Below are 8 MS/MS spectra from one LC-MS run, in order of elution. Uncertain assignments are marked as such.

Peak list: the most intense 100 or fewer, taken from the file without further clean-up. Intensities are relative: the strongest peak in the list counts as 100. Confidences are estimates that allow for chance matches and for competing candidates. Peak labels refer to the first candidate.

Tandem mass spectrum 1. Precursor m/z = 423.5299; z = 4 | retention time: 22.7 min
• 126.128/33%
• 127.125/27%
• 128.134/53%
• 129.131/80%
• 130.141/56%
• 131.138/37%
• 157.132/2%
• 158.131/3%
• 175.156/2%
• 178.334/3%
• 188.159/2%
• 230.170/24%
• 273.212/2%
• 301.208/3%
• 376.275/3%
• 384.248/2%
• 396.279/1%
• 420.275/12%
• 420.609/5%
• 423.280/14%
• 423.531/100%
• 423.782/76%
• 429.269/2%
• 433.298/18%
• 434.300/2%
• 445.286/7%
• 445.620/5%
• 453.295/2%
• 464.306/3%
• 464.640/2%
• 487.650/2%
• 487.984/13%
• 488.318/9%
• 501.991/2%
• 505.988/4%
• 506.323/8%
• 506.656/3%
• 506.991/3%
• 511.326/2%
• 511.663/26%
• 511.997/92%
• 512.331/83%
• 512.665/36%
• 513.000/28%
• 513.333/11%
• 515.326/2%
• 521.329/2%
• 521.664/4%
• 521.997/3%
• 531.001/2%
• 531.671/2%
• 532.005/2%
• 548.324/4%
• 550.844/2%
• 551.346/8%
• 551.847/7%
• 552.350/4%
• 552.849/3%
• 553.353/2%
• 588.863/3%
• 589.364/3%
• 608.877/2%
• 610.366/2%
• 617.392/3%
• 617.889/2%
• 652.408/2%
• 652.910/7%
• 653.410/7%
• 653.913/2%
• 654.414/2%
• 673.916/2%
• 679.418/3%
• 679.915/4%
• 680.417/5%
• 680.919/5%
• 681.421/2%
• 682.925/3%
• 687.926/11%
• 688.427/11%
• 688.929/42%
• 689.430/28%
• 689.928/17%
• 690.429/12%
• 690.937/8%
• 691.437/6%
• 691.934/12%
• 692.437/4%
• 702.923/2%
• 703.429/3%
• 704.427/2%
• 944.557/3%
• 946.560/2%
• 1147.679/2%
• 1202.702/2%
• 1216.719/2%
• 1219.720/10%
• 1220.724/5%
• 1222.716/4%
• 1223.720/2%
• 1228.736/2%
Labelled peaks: 376.275 is y1 +K(tmt), 433.298 is y2 +G, 548.324 is y3 +D, 453.295 is y4++ +K(tmt), 464.306 is y6+++ +QK(tmt), 301.208 is b1 +(tmt)-A, 429.269 is b2 +Q, 420.275 is b5+++ +K(tmt)K(tmt)D, 273.212 is a1, 423.531 is parent++++, 230.170 is whole tag, 126.128 is tag reporter, 127.125 is tag reporter, 128.134 is tag reporter, 129.131 is tag reporter, 130.141 is tag reporter, 131.138 is tag reporter, 420.609 is b5+++ isotope, 423.782 is parent++++ isotope, 434.300 is y2 isotope, 464.640 is y6+++ isotope
Peptide candidates:
* (tmt)-AQK(tmt)K(tmt)DGK(tmt) (confidence 90%)

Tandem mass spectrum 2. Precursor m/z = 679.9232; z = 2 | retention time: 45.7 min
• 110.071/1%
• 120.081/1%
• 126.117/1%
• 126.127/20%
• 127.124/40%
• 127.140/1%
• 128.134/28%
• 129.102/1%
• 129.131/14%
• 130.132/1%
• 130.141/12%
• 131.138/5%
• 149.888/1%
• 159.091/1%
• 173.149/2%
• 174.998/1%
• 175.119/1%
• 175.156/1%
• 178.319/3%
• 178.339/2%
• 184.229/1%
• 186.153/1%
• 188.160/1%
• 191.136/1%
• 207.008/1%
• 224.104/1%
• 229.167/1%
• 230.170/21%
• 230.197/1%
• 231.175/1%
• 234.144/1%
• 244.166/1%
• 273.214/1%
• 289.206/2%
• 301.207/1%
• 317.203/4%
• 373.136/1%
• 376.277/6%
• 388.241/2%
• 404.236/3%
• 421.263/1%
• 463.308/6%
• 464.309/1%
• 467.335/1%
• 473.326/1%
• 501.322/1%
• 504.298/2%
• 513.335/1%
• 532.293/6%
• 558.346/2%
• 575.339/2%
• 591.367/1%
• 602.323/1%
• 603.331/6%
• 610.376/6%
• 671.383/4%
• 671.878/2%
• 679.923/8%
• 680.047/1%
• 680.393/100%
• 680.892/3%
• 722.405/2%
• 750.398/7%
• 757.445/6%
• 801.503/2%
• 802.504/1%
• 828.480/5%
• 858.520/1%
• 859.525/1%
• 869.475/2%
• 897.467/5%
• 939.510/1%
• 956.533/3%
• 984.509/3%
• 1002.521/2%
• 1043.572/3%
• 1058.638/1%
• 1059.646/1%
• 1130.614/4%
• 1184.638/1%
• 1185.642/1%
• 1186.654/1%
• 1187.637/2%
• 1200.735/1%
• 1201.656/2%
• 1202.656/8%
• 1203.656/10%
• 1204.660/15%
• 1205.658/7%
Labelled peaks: 376.277 is y1 +K(tmt), 463.308 is y2 +S, 591.367 is y3 +Q, 801.503 is y5 +PL, 858.520 is y6 +G, 1058.638 is y8 +SL, 301.207 is b1 +(tmt)-A, 388.241 is b2 +S, 501.322 is b3 +L, 558.346 is b4 +G, 273.214 is a1, 473.326 is a3, 679.923 is parent++, 230.170 is whole tag, 126.117 is tag reporter, 126.127 is tag reporter, 127.124 is tag reporter, 128.134 is tag reporter, 129.131 is tag reporter, 130.132 is tag reporter, 130.141 is tag reporter, 131.138 is tag reporter, 231.175 is whole tag isotope, 464.309 is y2 isotope, 802.504 is y5 isotope, 859.525 is y6 isotope, 1059.646 is y8 isotope
Peptide candidates:
* (tmt)-ASLGPLQSK(tmt) (confidence 90%)
Likely also present: (tmt)-SSQAFFSK(tmt) (2+), giving 404.236 is b2, 532.293 is b3, 603.331 is b4, 610.376 is y3, 750.398 is b5, 757.445 is y4, 828.480 is y5, 897.467 is b6, 1043.572 is y7

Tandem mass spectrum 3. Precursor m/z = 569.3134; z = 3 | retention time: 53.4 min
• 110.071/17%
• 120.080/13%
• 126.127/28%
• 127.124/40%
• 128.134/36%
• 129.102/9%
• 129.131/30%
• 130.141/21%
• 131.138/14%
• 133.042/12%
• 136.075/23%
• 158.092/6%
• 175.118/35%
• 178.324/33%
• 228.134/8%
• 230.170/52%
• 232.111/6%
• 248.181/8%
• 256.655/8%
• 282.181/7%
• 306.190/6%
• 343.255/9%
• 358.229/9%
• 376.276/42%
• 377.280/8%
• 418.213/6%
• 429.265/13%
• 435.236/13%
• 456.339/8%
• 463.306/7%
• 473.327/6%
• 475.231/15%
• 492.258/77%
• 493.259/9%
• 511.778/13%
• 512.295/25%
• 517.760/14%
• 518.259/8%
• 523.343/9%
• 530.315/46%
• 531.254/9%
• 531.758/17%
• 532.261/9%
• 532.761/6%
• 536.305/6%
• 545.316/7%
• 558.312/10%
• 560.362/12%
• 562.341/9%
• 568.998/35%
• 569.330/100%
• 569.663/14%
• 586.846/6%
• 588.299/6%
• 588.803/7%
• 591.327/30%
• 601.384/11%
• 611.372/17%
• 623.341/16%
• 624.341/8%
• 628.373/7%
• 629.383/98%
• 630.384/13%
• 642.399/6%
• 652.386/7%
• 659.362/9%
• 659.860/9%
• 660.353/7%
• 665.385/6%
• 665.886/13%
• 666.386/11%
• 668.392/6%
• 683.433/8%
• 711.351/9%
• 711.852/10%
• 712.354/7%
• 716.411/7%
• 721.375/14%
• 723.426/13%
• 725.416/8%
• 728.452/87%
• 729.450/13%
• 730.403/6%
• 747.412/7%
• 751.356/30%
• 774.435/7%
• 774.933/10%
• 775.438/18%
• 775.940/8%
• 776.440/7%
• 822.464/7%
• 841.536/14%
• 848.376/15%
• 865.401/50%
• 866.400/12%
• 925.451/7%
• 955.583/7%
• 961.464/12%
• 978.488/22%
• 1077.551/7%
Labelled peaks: 175.118 is y1 +R, 435.236 is y3 +PY, 492.258 is y4 +G, 591.327 is y5 +V, 751.356 is y6 +C(cam), 865.401 is y7 +N, 978.488 is y8 +L, 1077.551 is y9 +V, 358.229 is b1 +(tmt)-Q, 429.265 is b2 +A, 530.315 is b3 +T, 629.383 is b4 +V, 728.452 is b5 +V, 841.536 is b6 +L, 955.583 is b7 +N, 158.092 is y1-NH3, 418.213 is y3-NH3, 475.231 is y4-NH3, 848.376 is y7-NH3, 961.464 is y8-NH3, 611.372 is b4-H2O, 601.384 is a4, 228.134 is internal-LN, 133.042 is imm. C(cam), 136.075 is imm. Y, 230.170 is whole tag, 126.127 is tag reporter, 127.124 is tag reporter, 128.134 is tag reporter, 129.131 is tag reporter, 130.141 is tag reporter, 131.138 is tag reporter, 493.259 is y4 isotope, 630.384 is b4 isotope, 729.450 is b5 isotope, 866.400 is y7 isotope
Peptide candidates:
* (tmt)-QATVVLNC(cam)VGPYR (confidence 99%)

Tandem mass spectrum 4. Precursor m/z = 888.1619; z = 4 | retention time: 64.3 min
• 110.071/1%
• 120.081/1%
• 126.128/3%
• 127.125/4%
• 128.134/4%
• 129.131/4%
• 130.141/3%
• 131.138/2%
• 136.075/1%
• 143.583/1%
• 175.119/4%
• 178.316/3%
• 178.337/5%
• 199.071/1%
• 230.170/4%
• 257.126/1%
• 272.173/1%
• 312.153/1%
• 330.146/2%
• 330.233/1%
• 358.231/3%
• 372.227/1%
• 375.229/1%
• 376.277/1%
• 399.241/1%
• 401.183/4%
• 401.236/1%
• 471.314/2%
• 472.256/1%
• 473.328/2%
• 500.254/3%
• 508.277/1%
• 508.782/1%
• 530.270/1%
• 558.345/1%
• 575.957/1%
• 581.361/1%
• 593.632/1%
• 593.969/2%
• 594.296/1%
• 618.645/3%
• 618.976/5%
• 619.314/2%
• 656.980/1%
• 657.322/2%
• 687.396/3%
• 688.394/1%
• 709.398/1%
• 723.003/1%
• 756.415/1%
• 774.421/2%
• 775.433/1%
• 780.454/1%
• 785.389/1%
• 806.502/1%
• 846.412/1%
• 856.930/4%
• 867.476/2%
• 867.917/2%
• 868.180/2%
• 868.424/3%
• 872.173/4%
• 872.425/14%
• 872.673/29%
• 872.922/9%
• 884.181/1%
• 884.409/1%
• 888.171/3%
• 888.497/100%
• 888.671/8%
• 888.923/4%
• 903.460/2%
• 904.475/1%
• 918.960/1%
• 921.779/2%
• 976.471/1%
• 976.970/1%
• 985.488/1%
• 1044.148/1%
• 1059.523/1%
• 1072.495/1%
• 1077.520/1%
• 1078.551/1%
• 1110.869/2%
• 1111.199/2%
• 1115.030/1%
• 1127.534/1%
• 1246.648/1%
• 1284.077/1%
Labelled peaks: 175.119 is y1 +R, 272.173 is y2 +P, 399.241 is y7++, 508.277 is y9++ +MS, 618.645 is y15+++, 656.980 is y16+++ +D, 358.231 is b1 +(tmt)-Q, 471.314 is b2 +L, 558.345 is b3 +S, 687.396 is b4 +E, 774.421 is b5 +S, 903.460 is b6 +E, 1077.520 is b8 +SS, 581.361 is y5-NH3, 709.398 is y6-NH3, 780.454 is y7-NH3, 867.476 is y8-NH3, 918.960 is y15-NH3++, 976.471 is y16-NH3++, 756.415 is b5-H2O, 1059.523 is b8-H2O, 330.233 is a1, 872.173 is parent-CH4SO++++, 888.171 is parent++++, 257.126 is internal-AQG, 120.081 is imm. F, 136.075 is imm. Y, 230.170 is whole tag, 126.128 is tag reporter, 127.125 is tag reporter, 128.134 is tag reporter, 129.131 is tag reporter, 130.141 is tag reporter, 131.138 is tag reporter, 508.782 is y9++ isotope, 618.976 is y15+++ isotope, 619.314 is y15+++ 2nd isotope, 688.394 is b4 isotope, 872.425 is parent-CH4SO++++ isotope, 872.673 is parent-CH4SO++++ 2nd isotope, 872.922 is parent-CH4SO++++ 3rd isotope, 976.970 is y16-NH3++ isotope
Peptide candidates:
* (tmt)-QLSESESSLEM(ox)DDERYFNEMSAQGLRPR (confidence 80%)
* (tmt)-QLSESESSLEMDDERYFNEM(ox)SAQGLRPR (confidence 5%)
Localization is not certain.

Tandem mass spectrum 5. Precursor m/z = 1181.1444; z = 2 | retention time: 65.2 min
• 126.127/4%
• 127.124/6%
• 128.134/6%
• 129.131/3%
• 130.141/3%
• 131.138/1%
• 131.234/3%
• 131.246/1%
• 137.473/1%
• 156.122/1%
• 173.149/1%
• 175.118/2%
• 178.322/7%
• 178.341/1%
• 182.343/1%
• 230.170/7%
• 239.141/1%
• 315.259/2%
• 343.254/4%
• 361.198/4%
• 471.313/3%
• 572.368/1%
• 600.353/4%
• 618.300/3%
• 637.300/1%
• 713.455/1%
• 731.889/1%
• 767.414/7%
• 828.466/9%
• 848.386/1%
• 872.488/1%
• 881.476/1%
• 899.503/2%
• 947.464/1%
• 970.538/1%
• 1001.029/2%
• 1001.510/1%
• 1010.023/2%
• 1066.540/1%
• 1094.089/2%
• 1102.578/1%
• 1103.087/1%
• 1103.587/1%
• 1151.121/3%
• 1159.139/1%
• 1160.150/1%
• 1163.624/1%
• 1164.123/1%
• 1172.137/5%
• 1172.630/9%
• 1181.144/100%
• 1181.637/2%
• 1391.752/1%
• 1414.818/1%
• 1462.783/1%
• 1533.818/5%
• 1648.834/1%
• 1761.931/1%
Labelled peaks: 175.118 is y1 +R, 361.198 is y2 +W, 618.300 is y4 +QE, 848.386 is y6 +TE, 947.464 is y7 +V, 1391.752 is y9 +SK(tmt), 1462.783 is y10 +A, 731.889 is y10++, 1533.818 is y11 +A, 767.414 is y11++, 1648.834 is y12 +D, 1761.931 is y13 +L, 881.476 is y13++, 1010.023 is y15++ +QE, 343.254 is b1 +(tmt)-L, 471.313 is b2 +Q, 600.353 is b3 +E, 828.466 is b5 +LD, 899.503 is b6 +A, 970.538 is b7 +A, 1414.818 is b9 +SK(tmt), 872.488 is b12++ +VTE, 1094.089 is b15++ +QEW, 1001.029 is y15-H2O++, 1001.510 is y15-NH3++, 315.259 is a1, 572.368 is a3, 1172.137 is parent-H2O++, 1172.630 is parent-NH3++, 1181.144 is parent++, 230.170 is whole tag, 126.127 is tag reporter, 127.124 is tag reporter, 128.134 is tag reporter, 129.131 is tag reporter, 130.141 is tag reporter, 131.138 is tag reporter, 1181.637 is parent++ isotope
Peptide candidates:
* (tmt)-LQELDAASK(tmt)VTEQEWR (confidence 99%)

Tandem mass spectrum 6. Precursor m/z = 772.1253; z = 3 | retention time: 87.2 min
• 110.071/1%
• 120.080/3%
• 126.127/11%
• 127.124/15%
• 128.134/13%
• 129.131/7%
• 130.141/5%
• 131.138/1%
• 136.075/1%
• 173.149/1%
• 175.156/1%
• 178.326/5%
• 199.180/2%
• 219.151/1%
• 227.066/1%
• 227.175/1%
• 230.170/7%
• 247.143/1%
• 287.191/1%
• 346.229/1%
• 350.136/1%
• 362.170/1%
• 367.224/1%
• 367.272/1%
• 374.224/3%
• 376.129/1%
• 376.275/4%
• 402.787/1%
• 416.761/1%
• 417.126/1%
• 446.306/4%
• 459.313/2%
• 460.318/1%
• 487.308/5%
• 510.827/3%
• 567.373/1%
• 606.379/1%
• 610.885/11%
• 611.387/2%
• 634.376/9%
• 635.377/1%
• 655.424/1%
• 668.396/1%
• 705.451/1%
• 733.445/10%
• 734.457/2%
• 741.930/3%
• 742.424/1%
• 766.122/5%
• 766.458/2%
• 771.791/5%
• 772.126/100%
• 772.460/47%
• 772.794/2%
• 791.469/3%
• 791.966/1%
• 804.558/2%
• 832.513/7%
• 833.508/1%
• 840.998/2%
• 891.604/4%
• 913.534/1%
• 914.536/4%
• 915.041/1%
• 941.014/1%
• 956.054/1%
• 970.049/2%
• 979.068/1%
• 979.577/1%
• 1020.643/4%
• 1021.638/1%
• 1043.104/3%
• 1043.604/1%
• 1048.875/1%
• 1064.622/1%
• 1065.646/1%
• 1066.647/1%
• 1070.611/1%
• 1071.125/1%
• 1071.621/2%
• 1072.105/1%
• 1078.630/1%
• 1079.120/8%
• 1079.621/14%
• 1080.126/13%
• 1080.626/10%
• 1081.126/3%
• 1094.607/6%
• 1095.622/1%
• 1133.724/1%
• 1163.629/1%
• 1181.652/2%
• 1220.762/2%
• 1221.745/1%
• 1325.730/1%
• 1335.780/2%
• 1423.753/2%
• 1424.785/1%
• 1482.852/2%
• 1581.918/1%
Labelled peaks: 376.275 is y1 +K(tmt), 367.272 is y2++ +K(tmt), 402.787 is y3++ +A, 891.604 is y4 +S, 446.306 is y4++, 1020.643 is y5 +E, 510.827 is y5++, 1133.724 is y6 +I, 567.373 is y6++, 1220.762 is y7 +S, 610.885 is y7++, 1335.780 is y8 +D, 668.396 is y8++, 1482.852 is y9 +F, 741.930 is y9++, 1581.918 is y10 +V, 791.469 is y10++, 840.998 is y11++ +V, 914.536 is y12++ +F, 287.191 is b1 +(tmt)-G, 374.224 is b2 +S, 487.308 is b3 +I, 634.376 is b4 +F, 733.445 is b5 +V, 832.513 is b6 +V, 1094.607 is b8 +FD, 1181.652 is b9 +S, 1423.753 is b11 +IE, 970.049 is b14++ +SAK(tmt), 1163.629 is b9-H2O, 346.229 is a2, 459.313 is a3, 606.379 is a4, 705.451 is a5, 766.122 is parent-H2O+++, 772.126 is parent+++, 219.151 is internal-FV-CO, 247.143 is internal-FV, 350.136 is internal-FDS, 362.170 is internal-VFD, 120.080 is imm. F, 230.170 is whole tag, 126.127 is tag reporter, 127.124 is tag reporter, 128.134 is tag reporter, 129.131 is tag reporter, 130.141 is tag reporter, 131.138 is tag reporter, 460.318 is a3 isotope, 611.387 is y7++ isotope, 635.377 is b4 isotope, 766.458 is parent-H2O+++ isotope, 772.460 is parent+++ isotope, 772.794 is parent+++ 2nd isotope, 791.966 is y10++ isotope, 915.041 is y12++ isotope, 1021.638 is y5 isotope
Peptide candidates:
* (tmt)-GSIFVVFDSIESAK(tmt)K(tmt) (confidence 99%)

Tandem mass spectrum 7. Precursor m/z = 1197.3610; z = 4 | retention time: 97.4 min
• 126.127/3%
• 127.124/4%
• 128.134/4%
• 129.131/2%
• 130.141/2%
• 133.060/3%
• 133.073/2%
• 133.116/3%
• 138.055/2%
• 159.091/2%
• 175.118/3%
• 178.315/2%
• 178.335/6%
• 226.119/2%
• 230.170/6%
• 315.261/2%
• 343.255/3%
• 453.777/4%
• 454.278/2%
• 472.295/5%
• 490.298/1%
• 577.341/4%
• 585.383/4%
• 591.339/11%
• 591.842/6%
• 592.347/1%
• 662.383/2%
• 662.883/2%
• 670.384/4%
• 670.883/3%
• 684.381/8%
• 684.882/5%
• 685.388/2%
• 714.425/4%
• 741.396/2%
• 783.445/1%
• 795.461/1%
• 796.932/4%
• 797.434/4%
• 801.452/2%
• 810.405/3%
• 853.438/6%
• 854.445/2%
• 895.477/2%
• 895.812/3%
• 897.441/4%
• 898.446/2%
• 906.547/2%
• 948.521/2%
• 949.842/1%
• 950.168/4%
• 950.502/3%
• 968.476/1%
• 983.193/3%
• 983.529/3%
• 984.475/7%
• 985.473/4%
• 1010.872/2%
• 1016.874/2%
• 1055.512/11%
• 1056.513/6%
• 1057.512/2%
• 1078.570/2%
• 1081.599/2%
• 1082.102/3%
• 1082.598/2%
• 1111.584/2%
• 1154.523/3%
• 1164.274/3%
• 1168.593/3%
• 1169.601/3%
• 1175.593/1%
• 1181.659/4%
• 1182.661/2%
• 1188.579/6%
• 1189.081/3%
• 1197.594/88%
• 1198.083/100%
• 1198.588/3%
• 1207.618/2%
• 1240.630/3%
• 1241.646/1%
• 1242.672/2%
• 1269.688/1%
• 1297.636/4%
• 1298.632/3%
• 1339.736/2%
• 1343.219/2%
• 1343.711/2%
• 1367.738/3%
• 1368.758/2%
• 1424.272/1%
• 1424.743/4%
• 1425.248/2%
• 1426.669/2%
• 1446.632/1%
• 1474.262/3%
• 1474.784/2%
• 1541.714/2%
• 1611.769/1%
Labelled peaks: 175.118 is y1 +R, 810.405 is y7, 897.441 is y8 +S, 984.475 is y9 +S, 1055.512 is y10 +A, 1168.593 is y11 +I, 1297.636 is y12 +E, 1426.669 is y13 +E, 1611.769 is y15 +GQ, 906.547 is b4, 453.777 is b4++, 1181.659 is b6 +FQ, 591.339 is b6++, 1367.738 is b7 +W, 684.381 is b7++, 796.932 is b9++ +PQ, 1081.599 is b12++ +PDK(tmt), 797.434 is b14+++ +PM, 895.477 is b16+++ +FF, 1424.272 is b17++ +Y, 949.842 is b17+++, 226.119 is internal-PQ, 159.091 is imm. W, 230.170 is whole tag, 126.127 is tag reporter, 127.124 is tag reporter, 128.134 is tag reporter, 129.131 is tag reporter, 130.141 is tag reporter, 454.278 is b4++ isotope, 591.842 is b6++ isotope, 592.347 is b6++ 2nd isotope, 684.882 is b7++ isotope, 685.388 is b7++ 2nd isotope, 895.812 is b16+++ isotope, 898.446 is y8 isotope, 985.473 is y9 isotope, 1056.513 is y10 isotope, 1057.512 is y10 2nd isotope, 1082.102 is b12++ isotope, 1082.598 is b12++ 2nd isotope, 1169.601 is y11 isotope, 1182.661 is b6 isotope, 1298.632 is y12 isotope
Peptide candidates:
* (tmt)-K(tmt)GFDFQWPQPDK(tmt)PMFFYVTQGQEEIASSGTSYLNR (confidence 99%)
Likely also present: (tmt)-IEIESFYEGEDFSETLTR (2+), giving 472.295 is b2, 490.298 is y4, 585.383 is b3, 714.425 is b4, 801.452 is b5, 853.438 is y7, 948.521 is b6, 1111.584 is b7, 1154.523 is y10, 1240.630 is b8, 1446.632 is y12, 1541.714 is b11

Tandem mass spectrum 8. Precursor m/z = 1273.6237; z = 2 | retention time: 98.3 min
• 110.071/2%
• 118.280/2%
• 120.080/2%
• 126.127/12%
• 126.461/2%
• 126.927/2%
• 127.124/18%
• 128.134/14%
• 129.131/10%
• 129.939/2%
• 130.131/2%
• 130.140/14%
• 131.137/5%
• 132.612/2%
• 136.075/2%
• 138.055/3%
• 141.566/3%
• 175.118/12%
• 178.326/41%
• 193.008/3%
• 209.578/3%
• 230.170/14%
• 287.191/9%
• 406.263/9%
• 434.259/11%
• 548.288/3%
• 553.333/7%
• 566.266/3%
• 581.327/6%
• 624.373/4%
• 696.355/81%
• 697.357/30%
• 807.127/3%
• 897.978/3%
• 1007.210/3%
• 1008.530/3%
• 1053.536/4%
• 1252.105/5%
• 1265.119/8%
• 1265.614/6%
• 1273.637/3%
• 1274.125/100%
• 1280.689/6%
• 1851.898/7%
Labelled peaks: 175.118 is y1 +R, 548.288 is y4 +LME, 1053.536 is y8, 287.191 is b1 +(tmt)-G, 434.259 is b2 +F, 581.327 is b3 +F, 696.355 is b4 +D, 406.263 is a2, 553.333 is a3, 1265.119 is parent-NH3++, 120.080 is imm. F, 136.075 is imm. Y, 230.170 is whole tag, 126.127 is tag reporter, 127.124 is tag reporter, 128.134 is tag reporter, 129.131 is tag reporter, 130.131 is tag reporter, 130.140 is tag reporter, 131.137 is tag reporter, 697.357 is b4 isotope, 1265.614 is parent-NH3++ isotope
Peptide candidates:
* (tmt)-GFFDPNTEENLTYLQLMER (confidence 90%)

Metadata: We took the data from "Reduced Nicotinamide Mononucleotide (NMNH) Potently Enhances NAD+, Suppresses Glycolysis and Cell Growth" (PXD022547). The sample analysed here came from Homo sapiens. The study tests whether reduced nicotinamide mononucleotide (NMNH) raises NAD+ and NADH more strongly than NMN and how it affects glycolysis, the TCA cycle and cell growth. Proteomics of human cultured cells treated with NMNH or control used TMT sixplex labelling, so each run holds a mix of conditions, apparently split into HPLC fractions. Recorded for this sample: material: cultured cells. Cleavage enzyme: trypsin. Acquisition details: instrument Orbitrap Fusion Lumos, fragmentation HCD.